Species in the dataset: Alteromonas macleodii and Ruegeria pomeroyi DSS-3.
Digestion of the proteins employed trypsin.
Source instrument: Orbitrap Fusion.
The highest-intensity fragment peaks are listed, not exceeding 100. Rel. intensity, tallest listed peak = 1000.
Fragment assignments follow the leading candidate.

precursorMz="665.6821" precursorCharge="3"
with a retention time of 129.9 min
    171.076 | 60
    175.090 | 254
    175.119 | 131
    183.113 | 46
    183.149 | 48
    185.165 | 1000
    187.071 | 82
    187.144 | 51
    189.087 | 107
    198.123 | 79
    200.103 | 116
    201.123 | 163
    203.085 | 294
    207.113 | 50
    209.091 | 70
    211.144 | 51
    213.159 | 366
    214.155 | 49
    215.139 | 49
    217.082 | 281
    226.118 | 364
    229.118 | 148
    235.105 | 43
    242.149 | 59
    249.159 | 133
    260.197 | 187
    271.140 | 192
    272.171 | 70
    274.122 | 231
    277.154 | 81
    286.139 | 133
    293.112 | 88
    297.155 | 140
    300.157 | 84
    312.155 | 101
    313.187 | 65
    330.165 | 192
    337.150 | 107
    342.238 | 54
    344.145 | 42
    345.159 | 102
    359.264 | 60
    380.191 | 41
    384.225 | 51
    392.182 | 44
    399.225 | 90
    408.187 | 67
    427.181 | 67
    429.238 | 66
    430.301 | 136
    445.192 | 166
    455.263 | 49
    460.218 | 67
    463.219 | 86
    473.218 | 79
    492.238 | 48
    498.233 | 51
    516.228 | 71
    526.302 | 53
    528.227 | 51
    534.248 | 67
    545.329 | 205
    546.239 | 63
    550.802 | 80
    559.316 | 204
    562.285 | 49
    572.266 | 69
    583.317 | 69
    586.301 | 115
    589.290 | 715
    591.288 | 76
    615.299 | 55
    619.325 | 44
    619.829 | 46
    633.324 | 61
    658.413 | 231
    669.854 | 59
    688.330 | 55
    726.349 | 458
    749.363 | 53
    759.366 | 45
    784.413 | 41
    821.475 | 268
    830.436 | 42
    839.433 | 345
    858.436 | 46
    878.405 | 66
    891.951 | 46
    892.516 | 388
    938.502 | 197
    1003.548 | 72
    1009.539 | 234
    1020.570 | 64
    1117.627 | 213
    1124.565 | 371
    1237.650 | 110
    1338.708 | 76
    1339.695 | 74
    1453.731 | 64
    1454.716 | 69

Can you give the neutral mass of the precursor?
1994.024 Da, i.e. (m/z − 1.00728) × 3.

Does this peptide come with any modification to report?
No, nothing to report.

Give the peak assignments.
mz,ion
260.20,y(2) +LK
359.26,y(3) +V
430.30,y(4) +A
545.33,y(5) +D
658.41,y(6) +I
821.48,y(7) +Y
892.52,y(8) +A
1020.57,y(9) +Q
1117.63,y(10) +P
559.32,y(10)²⁺
203.09,b(2) +AM
274.12,b(3) +A
345.16,b(4) +A
473.22,b(5) +Q
586.30,b(6) +L
749.36,b(7) +Y
878.41,b(8) +E
342.24,y(3)-NH3
1003.55,y(9)-NH3
550.80,y(10)-NH3²⁺
175.09,a(2)
271.14,AAQ internal
286.14,DAV internal
297.16,PQA internal
300.16,IDA internal
313.19,AQL internal
384.23,AAQL internal
392.18,YID internal
399.23,IDAV internal
460.22,PQAY internal
463.22,AYID internal
688.33,PQAYID internal

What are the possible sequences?
AMAAQLYEPQAYIDAVLK (good)